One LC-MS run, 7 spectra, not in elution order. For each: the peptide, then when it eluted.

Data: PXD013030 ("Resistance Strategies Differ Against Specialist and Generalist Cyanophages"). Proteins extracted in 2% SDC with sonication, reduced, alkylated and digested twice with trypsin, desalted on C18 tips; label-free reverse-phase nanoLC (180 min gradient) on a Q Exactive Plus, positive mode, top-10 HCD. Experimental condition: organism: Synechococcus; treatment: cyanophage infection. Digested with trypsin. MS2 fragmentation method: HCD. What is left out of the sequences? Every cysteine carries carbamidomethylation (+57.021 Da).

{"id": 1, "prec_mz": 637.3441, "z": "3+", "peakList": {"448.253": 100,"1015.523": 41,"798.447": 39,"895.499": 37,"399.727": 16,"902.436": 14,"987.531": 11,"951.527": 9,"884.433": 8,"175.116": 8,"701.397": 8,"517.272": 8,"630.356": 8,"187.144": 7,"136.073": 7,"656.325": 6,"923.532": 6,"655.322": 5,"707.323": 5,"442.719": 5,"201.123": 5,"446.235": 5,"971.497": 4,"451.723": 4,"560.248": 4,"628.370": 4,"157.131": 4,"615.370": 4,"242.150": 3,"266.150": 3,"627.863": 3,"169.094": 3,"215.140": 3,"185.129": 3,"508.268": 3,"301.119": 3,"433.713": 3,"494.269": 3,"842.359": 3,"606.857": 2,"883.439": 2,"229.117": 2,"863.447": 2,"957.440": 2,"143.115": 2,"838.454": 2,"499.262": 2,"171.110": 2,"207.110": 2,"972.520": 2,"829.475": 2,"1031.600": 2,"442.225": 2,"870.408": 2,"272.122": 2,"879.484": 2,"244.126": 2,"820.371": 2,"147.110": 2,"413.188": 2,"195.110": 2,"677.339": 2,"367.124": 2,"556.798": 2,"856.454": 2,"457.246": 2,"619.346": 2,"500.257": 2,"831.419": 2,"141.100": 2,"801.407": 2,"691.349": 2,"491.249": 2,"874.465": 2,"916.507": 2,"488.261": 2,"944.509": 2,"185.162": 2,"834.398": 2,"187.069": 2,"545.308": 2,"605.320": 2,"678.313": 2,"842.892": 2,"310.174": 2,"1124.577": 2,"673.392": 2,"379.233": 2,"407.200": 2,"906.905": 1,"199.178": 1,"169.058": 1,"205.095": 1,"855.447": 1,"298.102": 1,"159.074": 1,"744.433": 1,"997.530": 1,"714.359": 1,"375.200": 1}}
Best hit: AIM(+15.99)RPESTLPPALAAAER, 99%
Peak labels: 157.131 -> a2, 175.116 -> y1, 185.129 -> b2, 187.144 -> int(TL-28), 215.140 -> int(TL), 266.150 -> int(PPA), 272.122 -> int(AAE), 375.200 -> y3, 379.233 -> int(LPPA), 399.727 -> y8^2+, 442.719 -> b8-18^2+, 446.235 -> y4, 448.253 -> y9^2+, 451.723 -> b8^2+, 488.261 -> b4, 499.262 -> y5-18, 508.268 -> b9^2+, 517.272 -> y5, 556.798 -> b10^2+, 605.320 -> b11^2+, 630.356 -> y6, 701.397 -> y7, 714.359 -> b6, 798.447 -> y8, 863.447 -> y16^2+, 884.433 -> b8-18, 895.499 -> y9, 902.436 -> b8, 951.527 -> b9-64, 987.531 -> a9, 1015.523 -> b9
RT (min): 131.1

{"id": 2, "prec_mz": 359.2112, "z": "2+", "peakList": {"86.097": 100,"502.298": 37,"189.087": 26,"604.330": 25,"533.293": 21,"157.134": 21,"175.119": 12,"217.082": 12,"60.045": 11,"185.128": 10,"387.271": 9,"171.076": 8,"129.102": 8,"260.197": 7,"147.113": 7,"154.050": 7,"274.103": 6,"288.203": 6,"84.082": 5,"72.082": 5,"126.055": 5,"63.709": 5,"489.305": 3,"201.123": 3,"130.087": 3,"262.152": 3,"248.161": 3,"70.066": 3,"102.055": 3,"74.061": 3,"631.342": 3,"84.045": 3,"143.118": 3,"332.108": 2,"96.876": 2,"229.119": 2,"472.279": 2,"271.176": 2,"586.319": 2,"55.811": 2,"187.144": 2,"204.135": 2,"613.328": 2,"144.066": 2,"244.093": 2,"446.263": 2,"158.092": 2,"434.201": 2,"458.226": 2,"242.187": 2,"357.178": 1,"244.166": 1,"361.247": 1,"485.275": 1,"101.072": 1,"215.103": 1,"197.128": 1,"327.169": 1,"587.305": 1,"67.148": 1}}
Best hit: LASGELK, 99%
Peak labels: 60.045 -> Imm-S, 84.045 -> Imm-E-18, 84.082 -> Imm-K-17, 86.097 -> Imm-L/I, 102.055 -> Imm-E, 129.102 -> y1-18, 130.087 -> y1-17, 147.113 -> y1, 157.134 -> a2, 185.128 -> b2, 242.187 -> y2-18, 244.166 -> a3, 260.197 -> y2, 274.103 -> int(SGE), 446.263 -> y4, 458.226 -> b5, 533.293 -> y5, 586.319 -> y6-18, 587.305 -> y6-17, 604.330 -> y6
RT (min): 54.7

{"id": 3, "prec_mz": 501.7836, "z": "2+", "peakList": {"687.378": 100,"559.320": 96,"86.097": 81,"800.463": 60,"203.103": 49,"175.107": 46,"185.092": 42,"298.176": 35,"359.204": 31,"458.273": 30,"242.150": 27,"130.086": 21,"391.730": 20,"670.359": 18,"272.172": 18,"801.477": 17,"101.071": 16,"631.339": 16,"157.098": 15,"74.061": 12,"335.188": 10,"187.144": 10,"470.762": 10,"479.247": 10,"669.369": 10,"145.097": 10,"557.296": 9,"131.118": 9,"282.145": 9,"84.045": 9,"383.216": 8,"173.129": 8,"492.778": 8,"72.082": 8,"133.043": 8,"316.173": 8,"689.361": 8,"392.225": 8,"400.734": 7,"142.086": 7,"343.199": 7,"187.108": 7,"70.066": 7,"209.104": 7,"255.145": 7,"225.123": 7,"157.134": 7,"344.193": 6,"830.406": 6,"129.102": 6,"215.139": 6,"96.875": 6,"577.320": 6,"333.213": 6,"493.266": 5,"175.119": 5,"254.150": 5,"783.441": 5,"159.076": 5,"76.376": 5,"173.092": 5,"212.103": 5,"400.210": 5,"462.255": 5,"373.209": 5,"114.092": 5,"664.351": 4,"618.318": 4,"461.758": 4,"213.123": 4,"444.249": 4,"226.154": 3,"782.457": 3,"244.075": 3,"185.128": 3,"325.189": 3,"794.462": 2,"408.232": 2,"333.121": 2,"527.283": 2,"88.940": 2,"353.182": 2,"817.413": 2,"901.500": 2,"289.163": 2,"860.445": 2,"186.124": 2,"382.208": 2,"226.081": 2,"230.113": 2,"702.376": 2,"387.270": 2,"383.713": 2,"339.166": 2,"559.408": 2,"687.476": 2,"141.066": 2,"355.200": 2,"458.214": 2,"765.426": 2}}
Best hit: TTLQTVSPR, 99%
Peak labels: 70.066 -> Imm-P, 72.082 -> Imm-V, 74.061 -> a1, 84.045 -> Imm-Q-17, 86.097 -> Imm-L/I, 101.071 -> Imm-Q, 175.107 -> a2, 175.119 -> y1, 185.092 -> b2-18, 187.108 -> int(VS), 187.144 -> int(TL-28), 203.103 -> b2, 212.103 -> int(QT-18), 215.139 -> int(TL), 230.113 -> int(QT), 242.150 -> int(LQ), 255.145 -> y2-17, 272.172 -> y2, 298.176 -> b3-18, 325.189 -> int(TLQ-18), 335.188 -> y6-18^2+, 343.199 -> int(TLQ), 344.193 -> y6^2+, 359.204 -> y3, 391.730 -> y7-18^2+, 392.225 -> y7-17^2+, 400.734 -> y7^2+, 444.249 -> b4, 458.273 -> y4, 492.778 -> prec-18^2+, 493.266 -> prec-17^2+, 527.283 -> b5-18, 559.320 -> y5, 669.369 -> y6-18, 687.378 -> y6, 782.457 -> y7-18, 783.441 -> y7-17, 800.463 -> y7
RT (min): 68.8

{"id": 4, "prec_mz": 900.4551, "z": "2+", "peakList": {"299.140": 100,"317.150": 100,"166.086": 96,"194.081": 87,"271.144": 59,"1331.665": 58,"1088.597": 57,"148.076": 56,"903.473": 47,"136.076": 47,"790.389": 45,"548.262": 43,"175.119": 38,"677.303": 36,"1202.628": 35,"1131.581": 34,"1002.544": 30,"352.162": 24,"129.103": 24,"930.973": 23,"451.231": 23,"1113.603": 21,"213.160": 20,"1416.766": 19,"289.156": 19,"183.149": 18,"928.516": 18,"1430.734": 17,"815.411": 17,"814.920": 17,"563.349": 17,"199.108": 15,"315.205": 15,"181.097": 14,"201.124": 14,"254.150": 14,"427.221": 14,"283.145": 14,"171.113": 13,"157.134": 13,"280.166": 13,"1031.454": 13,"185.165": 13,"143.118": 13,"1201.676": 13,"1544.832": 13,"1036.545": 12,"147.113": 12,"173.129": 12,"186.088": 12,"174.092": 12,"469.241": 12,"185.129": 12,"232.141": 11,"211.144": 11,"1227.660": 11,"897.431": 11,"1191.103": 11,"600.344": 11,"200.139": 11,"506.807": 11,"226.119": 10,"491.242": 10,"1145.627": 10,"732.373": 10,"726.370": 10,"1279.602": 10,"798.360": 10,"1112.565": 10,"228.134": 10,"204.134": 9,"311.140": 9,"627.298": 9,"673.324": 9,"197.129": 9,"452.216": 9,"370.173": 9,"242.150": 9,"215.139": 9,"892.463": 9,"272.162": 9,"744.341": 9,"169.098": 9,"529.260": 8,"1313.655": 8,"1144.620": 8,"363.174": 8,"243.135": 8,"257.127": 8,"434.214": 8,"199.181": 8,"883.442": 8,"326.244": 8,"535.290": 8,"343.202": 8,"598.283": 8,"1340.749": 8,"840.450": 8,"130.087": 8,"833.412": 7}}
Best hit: GNPTVEAEVLLEGGAMGR, 99%
Peak labels: 175.119 -> y1, 186.088 -> int(GGA), 232.141 -> y2, 326.244 -> int(VLL), 352.162 -> b4-18, 370.173 -> b4, 427.221 -> int(PTVE), 434.214 -> y4, 451.231 -> b5-18, 452.216 -> b5-17, 469.241 -> b5, 491.242 -> y5, 548.262 -> y6, 598.283 -> b6, 627.298 -> int(PTVEAE), 677.303 -> y7, 790.389 -> y8, 798.360 -> b8, 814.920 -> y16^2+, 897.431 -> b9, 903.473 -> y9, 1002.544 -> y10, 1131.581 -> y11, 1202.628 -> y12, 1313.655 -> y13-18, 1331.665 -> y13, 1430.734 -> y14
RT (min): 191.7

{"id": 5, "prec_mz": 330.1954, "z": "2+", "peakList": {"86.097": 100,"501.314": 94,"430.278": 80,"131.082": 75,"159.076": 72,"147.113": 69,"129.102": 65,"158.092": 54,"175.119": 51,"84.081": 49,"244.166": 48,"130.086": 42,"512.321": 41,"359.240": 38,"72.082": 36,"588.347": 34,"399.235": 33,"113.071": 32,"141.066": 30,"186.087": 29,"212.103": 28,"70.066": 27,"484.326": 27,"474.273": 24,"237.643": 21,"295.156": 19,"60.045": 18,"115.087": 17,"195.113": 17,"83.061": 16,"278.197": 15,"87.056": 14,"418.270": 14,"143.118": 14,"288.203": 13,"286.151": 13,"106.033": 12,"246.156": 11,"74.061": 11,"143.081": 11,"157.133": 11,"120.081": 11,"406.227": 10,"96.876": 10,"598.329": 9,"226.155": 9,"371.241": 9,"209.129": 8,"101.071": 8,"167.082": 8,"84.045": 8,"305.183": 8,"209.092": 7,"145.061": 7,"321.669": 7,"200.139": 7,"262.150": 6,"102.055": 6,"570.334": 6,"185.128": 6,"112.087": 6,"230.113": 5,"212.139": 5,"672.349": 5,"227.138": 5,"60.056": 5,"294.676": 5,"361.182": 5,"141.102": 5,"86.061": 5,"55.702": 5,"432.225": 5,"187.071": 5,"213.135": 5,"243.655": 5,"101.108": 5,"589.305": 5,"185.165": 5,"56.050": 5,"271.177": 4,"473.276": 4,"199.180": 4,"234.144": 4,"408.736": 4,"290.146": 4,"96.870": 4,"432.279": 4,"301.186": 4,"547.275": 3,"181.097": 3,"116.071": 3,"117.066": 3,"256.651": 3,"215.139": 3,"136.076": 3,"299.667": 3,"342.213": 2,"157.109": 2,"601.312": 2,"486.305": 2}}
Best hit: ASAAALR, 99%
Peak labels: 60.045 -> Imm-S, 86.097 -> Imm-L/I, 112.087 -> Imm-R-17, 131.082 -> a2, 141.066 -> b2-18, 157.109 -> y1-18, 158.092 -> y1-17, 159.076 -> b2, 175.119 -> y1, 212.103 -> b3-18, 230.113 -> b3, 271.177 -> y2-17, 288.203 -> y2, 294.676 -> y6^2+, 342.213 -> y3-17, 359.240 -> y3, 430.278 -> y4, 501.314 -> y5, 570.334 -> y6-18, 588.347 -> y6
RT (min): 48.9

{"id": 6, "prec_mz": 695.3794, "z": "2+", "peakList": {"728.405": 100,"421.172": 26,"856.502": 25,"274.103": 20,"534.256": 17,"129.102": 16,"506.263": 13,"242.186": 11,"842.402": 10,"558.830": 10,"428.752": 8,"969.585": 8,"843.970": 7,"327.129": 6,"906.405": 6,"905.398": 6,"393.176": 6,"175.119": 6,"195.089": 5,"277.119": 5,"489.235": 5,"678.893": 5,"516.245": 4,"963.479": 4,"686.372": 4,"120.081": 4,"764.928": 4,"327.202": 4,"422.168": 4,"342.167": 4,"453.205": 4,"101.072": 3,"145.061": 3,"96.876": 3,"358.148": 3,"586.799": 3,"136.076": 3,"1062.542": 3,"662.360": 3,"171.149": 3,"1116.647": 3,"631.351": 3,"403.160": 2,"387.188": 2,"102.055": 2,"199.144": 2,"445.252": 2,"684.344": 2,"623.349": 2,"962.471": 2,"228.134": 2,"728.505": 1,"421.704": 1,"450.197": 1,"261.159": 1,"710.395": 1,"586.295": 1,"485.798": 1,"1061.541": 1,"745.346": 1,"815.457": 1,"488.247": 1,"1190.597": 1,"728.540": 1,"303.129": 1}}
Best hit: SGEFLKPSVAAGAR, 99%
Peak labels: 102.055 -> Imm-E, 120.081 -> Imm-F, 145.061 -> b2, 175.119 -> y1, 242.186 -> int(LK), 261.159 -> int(FL), 274.103 -> b3, 277.119 -> int(EF), 393.176 -> a4, 403.160 -> b4-18, 421.172 -> b4, 428.752 -> y9^2+, 445.252 -> y5, 506.263 -> a5, 516.245 -> b5-18, 534.256 -> b5, 558.830 -> y11^2+, 623.349 -> y12^2+, 631.351 -> y7, 686.372 -> prec-18^2+, 710.395 -> y8-18, 728.405 -> y8, 856.502 -> y9, 969.585 -> y10, 1116.647 -> y11
RT (min): 94.0

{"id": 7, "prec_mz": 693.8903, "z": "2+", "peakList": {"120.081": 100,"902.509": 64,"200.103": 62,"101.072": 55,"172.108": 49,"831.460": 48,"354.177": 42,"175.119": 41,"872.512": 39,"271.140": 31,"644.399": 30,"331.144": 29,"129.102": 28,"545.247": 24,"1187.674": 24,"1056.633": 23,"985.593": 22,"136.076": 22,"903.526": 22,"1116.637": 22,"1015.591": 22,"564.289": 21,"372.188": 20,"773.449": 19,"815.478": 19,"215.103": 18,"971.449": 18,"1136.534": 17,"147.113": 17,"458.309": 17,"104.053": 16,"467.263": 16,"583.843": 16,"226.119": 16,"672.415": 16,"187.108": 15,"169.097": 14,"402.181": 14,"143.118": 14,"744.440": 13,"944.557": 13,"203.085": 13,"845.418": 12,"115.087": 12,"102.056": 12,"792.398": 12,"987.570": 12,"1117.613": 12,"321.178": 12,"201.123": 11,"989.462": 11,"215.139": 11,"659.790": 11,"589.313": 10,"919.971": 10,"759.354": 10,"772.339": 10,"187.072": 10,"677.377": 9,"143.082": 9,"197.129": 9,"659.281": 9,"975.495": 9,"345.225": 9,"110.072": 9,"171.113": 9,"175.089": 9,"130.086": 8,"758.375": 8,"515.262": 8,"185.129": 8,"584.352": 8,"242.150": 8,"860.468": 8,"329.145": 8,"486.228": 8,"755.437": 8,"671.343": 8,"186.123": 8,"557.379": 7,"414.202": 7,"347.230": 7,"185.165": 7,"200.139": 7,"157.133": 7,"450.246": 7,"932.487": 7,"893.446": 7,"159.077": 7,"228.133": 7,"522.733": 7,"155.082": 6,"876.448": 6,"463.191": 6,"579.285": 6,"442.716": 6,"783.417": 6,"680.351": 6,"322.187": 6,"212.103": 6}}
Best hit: MAQALVEPLLSSK, 99%
Peak labels: 101.072 -> Imm-Q, 102.056 -> Imm-E, 104.053 -> Imm-M, 129.102 -> y1-18, 130.086 -> y1-17, 147.113 -> y1, 175.089 -> a2, 203.085 -> b2, 321.178 -> y3, 331.144 -> b3, 402.181 -> b4, 515.262 -> b5, 583.843 -> y11-18^2+, 644.399 -> y6, 755.437 -> y7-18, 773.449 -> y7, 872.512 -> y8, 985.593 -> y9, 1056.633 -> y10
RT (min): 154.9